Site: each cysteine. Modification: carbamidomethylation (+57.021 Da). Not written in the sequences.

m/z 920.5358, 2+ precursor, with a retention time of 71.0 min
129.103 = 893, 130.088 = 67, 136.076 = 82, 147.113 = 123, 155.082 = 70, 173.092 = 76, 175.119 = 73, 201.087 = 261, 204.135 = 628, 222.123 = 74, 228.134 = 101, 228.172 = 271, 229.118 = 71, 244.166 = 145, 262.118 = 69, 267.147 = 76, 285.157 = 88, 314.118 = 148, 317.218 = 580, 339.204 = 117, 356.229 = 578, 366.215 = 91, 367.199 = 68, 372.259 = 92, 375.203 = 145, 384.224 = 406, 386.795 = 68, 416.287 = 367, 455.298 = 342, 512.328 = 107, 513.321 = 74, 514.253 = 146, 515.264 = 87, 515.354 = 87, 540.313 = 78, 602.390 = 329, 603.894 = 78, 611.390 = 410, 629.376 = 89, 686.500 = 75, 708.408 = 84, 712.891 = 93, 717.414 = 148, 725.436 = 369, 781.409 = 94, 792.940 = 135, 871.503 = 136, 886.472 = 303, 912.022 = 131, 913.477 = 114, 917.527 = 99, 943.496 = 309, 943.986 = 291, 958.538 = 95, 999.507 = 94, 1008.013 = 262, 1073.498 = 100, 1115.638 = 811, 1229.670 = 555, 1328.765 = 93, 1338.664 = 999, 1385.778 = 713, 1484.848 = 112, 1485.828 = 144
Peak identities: y1-H2O (129.10) | y1-NH3 (130.09) | y1 (147.11) | y2 (204.14) | int. QV (228.13) | b2 (228.17) | int. ID (229.12) | int. QVG (285.16) | y3 (317.22) | b3-NH3 (339.20) | b3 (356.23) | int. QVGV (384.22) | y4 (416.29) | b4 (455.30) | b5 (512.33) | int. PTSID (514.25) | y5 (515.35) | y6 (602.39) | b6 (611.39) | b7-NH3 (708.41) | b14++ (712.89) | y7 (717.41) | b7 (725.44) | precursor-NH3++ (912.02) | y9 (917.53) | y11 (1115.64) | y12 (1229.67) | y13 (1328.77) | y14 (1385.78) | y15 (1484.85)
Best candidate: VKQVGVNPTSIDSVVIGK (99%)
PTMs: none
Molecular formula: C81H142N22O26
Monoisotopic mass: 1839.0466 Da
Explained intensity: 64%
Cleavages seen: 14 of 17
From protein: Aprataxin (APTX, Q7Z2E3)
Location: 72-89
Organism: Homo sapiens
Precursor neutral mass: 1839.057 Da

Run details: The sample originates from Homo sapiens. Experimental condition: treatment: SP1 motif DNA; method: label-free; reduction/alkylation: TCEP and MMTS. The protein sample was treated with trypsin for digestion. Fragmentation type: HCD.